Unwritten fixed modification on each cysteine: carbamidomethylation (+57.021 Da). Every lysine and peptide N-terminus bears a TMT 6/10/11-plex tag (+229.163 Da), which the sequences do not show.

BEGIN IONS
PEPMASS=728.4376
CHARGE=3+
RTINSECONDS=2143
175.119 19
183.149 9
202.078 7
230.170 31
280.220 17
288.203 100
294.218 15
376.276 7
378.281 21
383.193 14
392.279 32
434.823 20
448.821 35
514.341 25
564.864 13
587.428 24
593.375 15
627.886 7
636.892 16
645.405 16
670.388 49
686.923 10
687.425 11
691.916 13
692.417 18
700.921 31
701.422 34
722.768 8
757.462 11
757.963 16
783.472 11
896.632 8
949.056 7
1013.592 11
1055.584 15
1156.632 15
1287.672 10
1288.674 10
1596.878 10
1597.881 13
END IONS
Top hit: KPVIMTGSQLPIGDLR (confidence 0.99)
Modifications: only the fixed ones
Elemental formula: C92[13C]8H173N23[15N]2O26S
Monoisotopic mass: 2182.2913 Da
Matched intensity: 82%
Cleavages seen: 11 of 15
Neutral mass: 2182.291 Da
Peak annotations: 175.119 = y(1), 230.170 = whole tag, 288.203 = y(2), 294.218 = b(1)(2+), 383.193 = internal PIGD, 392.279 = b(3)(2+), 448.821 = b(4)(2+), 514.341 = b(5)(2+), 564.864 = b(6)(2+), 587.428 = b(1), 593.375 = b(7)(2+), 627.886 = b(8)-H2O(2+), 636.892 = b(8)(2+), 670.388 = y(6), 691.916 = b(9)-H2O(2+), 692.417 = b(9)-H2O(2+) isotope, 700.921 = b(9)(2+), 701.422 = b(9)(2+) isotope, 722.768 = precursor-NH3(3+), 757.462 = b(10)(2+), 757.963 = b(10)(2+) isotope, 783.472 = y(7), 896.632 = b(4), 1055.584 = y(10), 1156.632 = y(11), 1287.672 = y(12), 1288.674 = y(12) isotope, 1596.878 = y(15), 1597.881 = y(15) isotope

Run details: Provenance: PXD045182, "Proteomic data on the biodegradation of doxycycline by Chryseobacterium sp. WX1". The sample originates from Chryseobacterium sp. P567. The sample: strain: WX1; material: cells; time: 24 h; medium: doxycycline degradation medium. Enzyme used for proteolysis: trypsin. MS instrument: Orbitrap Exploris 480 | fragmentation: HCD.